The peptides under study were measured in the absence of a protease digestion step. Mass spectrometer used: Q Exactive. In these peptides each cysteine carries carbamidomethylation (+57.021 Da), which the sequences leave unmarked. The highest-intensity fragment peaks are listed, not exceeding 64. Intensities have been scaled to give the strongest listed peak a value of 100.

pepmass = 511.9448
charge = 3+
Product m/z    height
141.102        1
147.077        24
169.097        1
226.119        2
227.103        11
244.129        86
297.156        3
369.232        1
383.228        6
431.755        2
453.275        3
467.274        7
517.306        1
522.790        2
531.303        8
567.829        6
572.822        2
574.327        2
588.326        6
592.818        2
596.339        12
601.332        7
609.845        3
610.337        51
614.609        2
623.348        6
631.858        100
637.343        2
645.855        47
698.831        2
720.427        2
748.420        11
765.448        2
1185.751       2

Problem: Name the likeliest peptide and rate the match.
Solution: RRVAGPQPAQTGAPQ, secure

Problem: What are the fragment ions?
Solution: y2 at 244.129, b12(2+) at 610.337, b13(2+) at 645.855, y1 at 147.077, y2-17 at 227.103, b7-17 at 748.420, b10(2+) at 531.303, b9(2+) at 467.274, b12-18(2+) at 601.332, b7(2+) at 383.228, y3-18 at 297.156, b13-17(2+) at 637.343, b8(2+) at 431.755, b7 at 765.448, b11-18(2+) at 572.822, y2-18 at 226.119, b10-17(2+) at 522.790, int. PA at 169.097, int. PA-28 at 141.102

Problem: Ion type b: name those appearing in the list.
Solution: b7, b8, b9, b10, b12 and b13.